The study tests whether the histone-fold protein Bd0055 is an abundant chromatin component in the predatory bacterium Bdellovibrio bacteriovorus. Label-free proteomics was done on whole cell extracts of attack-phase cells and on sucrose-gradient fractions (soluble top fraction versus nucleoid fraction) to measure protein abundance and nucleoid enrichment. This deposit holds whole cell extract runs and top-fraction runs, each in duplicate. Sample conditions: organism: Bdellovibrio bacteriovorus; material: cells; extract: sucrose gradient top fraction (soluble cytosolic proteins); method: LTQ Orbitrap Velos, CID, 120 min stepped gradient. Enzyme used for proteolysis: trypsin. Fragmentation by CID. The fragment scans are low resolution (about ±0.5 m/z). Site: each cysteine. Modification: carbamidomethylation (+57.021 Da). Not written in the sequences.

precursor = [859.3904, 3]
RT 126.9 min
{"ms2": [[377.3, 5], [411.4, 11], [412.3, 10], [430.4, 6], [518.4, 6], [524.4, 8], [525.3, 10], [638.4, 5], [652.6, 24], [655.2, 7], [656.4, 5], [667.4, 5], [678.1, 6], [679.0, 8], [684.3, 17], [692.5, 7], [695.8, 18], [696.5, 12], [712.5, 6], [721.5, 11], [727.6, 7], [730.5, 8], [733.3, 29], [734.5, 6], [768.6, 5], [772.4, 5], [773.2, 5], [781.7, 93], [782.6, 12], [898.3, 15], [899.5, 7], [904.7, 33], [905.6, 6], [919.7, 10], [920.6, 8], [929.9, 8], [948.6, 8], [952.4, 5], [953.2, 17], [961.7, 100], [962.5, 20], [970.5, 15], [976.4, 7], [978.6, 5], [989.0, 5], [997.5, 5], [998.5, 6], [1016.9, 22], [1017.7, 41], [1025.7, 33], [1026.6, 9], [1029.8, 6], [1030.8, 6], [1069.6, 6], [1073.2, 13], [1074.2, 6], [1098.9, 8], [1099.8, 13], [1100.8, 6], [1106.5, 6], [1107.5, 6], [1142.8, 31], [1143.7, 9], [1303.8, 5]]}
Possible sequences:
* EYSFQNM[Oxidation]VGNSPVMHAIYDMVK, 99%
Modifications: oxidation on M7
Calculated monoisotopic mass: 2575.1546 Da
Mass error: -2.0 ppm
Explained intensity: 52%
Cleavages seen: 11 of 21
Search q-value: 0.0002
Source protein: Regulator protein pilR (pilR, Q6MMW0)
Identified fragments: {"y(3)": 377.3, "y(11)++": 652.6, "y(18)+++": 684.3, "y(12)++": 695.8, "y(19)+++": 733.3, "y(6)": 768.6, "y(14)++": 781.7, "b(7)-H2O": 898.3, "b(7)-H2O isotope": 899.5, "y(16)++": 904.7, "y(17)++ or b(17)++": 961.7, "y(8)": 976.4, "b(8)-H2O": 997.5, "b(8)-NH3": 998.5, "y(18)++": 1025.7, "y(19)++": 1098.9, "y(9)": 1107.5, "y(20)++": 1142.8, "y(11)": 1303.8}